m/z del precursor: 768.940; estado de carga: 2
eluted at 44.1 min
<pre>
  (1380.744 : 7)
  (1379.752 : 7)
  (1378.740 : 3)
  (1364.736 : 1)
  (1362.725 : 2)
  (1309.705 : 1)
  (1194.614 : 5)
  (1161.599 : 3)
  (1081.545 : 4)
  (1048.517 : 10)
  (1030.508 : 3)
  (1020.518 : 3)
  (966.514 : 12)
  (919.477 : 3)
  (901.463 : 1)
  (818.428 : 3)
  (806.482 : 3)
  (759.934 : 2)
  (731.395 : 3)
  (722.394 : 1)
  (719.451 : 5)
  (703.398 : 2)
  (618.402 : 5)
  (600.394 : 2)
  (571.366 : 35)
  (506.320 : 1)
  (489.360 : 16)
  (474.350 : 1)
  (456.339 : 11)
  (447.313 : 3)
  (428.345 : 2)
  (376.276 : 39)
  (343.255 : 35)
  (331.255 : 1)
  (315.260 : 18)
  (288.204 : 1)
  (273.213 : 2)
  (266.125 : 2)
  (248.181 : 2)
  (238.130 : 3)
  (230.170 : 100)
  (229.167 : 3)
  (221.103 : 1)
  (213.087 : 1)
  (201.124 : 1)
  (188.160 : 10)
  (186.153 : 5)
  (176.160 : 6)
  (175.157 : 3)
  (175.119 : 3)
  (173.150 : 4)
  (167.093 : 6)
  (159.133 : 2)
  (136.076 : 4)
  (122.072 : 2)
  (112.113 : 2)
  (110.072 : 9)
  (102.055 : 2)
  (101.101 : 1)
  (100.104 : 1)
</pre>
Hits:
1) (+229.16)-LLDC(+57.02)STEIK(+229.16), probability 99%
Calculated mass: 1535.8635 Da; Backbone bonds with an ion: 8 of 8; Measured neutral mass: 1535.865 Da; Order taken from the database: none
Annotated peaks:
<pre>
  (1380.744 : 7) = none
  (1379.752 : 7) = none
  (1378.740 : 3) = none
  (1364.736 : 1) = none
  (1362.725 : 2) = none
  (1309.705 : 1) = none
  (1194.614 : 5) = y8
  (1161.599 : 3) = b8
  (1081.545 : 4) = y7
  (1048.517 : 10) = b7
  (1030.508 : 3) = b7-H2O
  (1020.518 : 3) = a7
  (966.514 : 12) = y6
  (919.477 : 3) = b6
  (901.463 : 1) = b6-H2O
  (818.428 : 3) = b5
  (806.482 : 3) = y5
  (759.934 : 2) = precursor-H2O++
  (731.395 : 3) = b4
  (722.394 : 1) = none
  (719.451 : 5) = y4
  (703.398 : 2) = a4
  (618.402 : 5) = y3
  (600.394 : 2) = y3-H2O
  (571.366 : 35) = b3
  (506.320 : 1) = none
  (489.360 : 16) = y2
  (474.350 : 1) = none
  (456.339 : 11) = b2
  (447.313 : 3) = none
  (428.345 : 2) = a2
  (376.276 : 39) = y1
  (343.255 : 35) = b1
  (331.255 : 1) = none
  (315.260 : 18) = a1
  (288.204 : 1) = none
  (273.213 : 2) = none
  (266.125 : 2) = none
  (248.181 : 2) = none
  (238.130 : 3) = none
  (230.170 : 100) = intact tag
  (229.167 : 3) = none
  (221.103 : 1) = none
  (213.087 : 1) = none
  (201.124 : 1) = none
  (188.160 : 10) = none
  (186.153 : 5) = none
  (176.160 : 6) = none
  (175.157 : 3) = none
  (175.119 : 3) = none
  (173.150 : 4) = none
  (167.093 : 6) = none
  (159.133 : 2) = none
  (136.076 : 4) = none
  (122.072 : 2) = none
  (112.113 : 2) = none
  (110.072 : 9) = none
  (102.055 : 2) = immonium E
  (101.101 : 1) = none
  (100.104 : 1) = none
</pre>

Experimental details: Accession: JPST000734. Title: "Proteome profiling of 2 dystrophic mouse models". The sample was obtained from Mus musculus. Conditions of this sample: strain: C57BL/6 background; material: tibialis anterior muscle; health: mixed: healthy and Duchenne muscular dystrophy models; time: 80 weeks of age; multiplexed genotypes: wild type, mdx, mdx52 (3 mice each); fraction: IEF fraction 38. Proteins were subjected to digestion with trypsin. Instrument: Q Exactive (fragmentation by HCD).